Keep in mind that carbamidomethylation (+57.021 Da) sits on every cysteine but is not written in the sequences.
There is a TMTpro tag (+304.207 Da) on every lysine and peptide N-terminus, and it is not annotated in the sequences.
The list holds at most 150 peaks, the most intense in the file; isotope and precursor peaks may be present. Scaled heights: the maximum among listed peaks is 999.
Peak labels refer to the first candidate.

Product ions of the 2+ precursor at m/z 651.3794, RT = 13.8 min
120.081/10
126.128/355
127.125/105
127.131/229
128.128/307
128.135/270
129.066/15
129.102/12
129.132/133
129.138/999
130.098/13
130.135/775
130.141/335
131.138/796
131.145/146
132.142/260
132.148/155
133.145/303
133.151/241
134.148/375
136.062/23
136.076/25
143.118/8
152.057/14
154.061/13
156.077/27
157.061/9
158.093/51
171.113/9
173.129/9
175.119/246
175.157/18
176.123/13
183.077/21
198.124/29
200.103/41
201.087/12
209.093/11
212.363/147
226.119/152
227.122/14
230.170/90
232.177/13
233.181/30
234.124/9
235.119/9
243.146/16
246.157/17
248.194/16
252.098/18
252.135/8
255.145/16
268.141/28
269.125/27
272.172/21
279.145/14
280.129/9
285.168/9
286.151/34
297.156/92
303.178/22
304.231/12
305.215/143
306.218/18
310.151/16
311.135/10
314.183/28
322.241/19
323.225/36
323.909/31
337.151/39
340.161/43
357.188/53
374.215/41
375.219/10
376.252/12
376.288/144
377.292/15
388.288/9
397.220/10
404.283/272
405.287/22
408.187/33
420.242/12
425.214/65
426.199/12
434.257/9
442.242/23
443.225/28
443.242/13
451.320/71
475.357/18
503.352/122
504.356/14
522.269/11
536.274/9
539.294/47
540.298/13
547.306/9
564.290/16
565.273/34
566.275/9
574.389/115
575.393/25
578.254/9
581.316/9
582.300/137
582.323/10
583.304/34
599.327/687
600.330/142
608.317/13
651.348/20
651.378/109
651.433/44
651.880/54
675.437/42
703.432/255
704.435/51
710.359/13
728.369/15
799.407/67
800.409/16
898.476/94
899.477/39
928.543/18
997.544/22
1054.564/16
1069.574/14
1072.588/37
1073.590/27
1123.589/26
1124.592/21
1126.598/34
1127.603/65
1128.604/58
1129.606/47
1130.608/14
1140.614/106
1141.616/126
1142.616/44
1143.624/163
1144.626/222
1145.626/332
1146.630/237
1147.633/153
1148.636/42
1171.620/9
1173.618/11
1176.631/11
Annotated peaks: 175.119: y1 | 303.178: y2 | 374.215: y3 | 599.327: y5 | 728.369: y6 | 799.407: y7 | 898.476: y8 | 404.283: b1 | 503.352: b2 | 574.389: b3 | 703.432: b4 | 928.543: b6 | 158.093: y1-NH3 | 285.168: y2-H2O | 286.151: y2-NH3 | 357.188: y3-NH3 | 582.300: y5-NH3 | 710.359: y6-H2O | 376.288: a1 | 475.357: a2 | 675.437: a4 | 651.378: prec++ | 143.118: int VA-CO | 171.113: int VA | 183.077: int AE-H2O | 198.124: int PQ-CO | 200.103: int QA | 201.087: int AE | 226.119: int PQ | 297.156: int PQA | 425.214: int PQAQ | 426.199: int AEPQ | 305.215: cleaved tag | 126.128: reporter ion | 127.125: reporter ion | 127.131: reporter ion | 128.128: reporter ion | 128.135: reporter ion | 129.132: reporter ion | 129.138: reporter ion | 130.135: reporter ion | 130.141: reporter ion | 131.138: reporter ion | 131.145: reporter ion | 132.142: reporter ion | 132.148: reporter ion | 133.145: reporter ion | 133.151: reporter ion | 134.148: reporter ion | 176.123: y1 M+1 | 227.122: int PQ M+1 | 306.218: cleaved tag M+1 | 375.219: y3 M+1 | 377.292: a1 M+1 | 405.287: b1 M+1 | 504.356: b2 M+1 | 575.393: b3 M+1 | 583.304: y5-NH3 M+1 | 600.330: y5 M+1 | 651.880: prec++ M+1 | 704.435: b4 M+1 | 800.409: y7 M+1 | 899.477: y8 M+1
Likeliest peptide: VVAEPQAQR
Probability correct: 99%
Modifications: only the fixed ones
Elemental formula: C50[13C]7H97N15[15N]2O17
Theoretical neutral mass: 1300.7424 Da
Backbone bonds with an ion: 7 of 8
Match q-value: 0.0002
Protein match: La ribonucleoprotein 4B (Larp4b, A0A0G2K4I2)
Precursor neutral mass: 1300.744 Da
Stretches of unproven order: P5-Q6

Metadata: This one is from Rattus norvegicus. Recorded for this sample: material: whole brain. The digest was prepared with trypsin. Fragmentation was carried out by HCD, with Orbitrap Fusion as the instrument.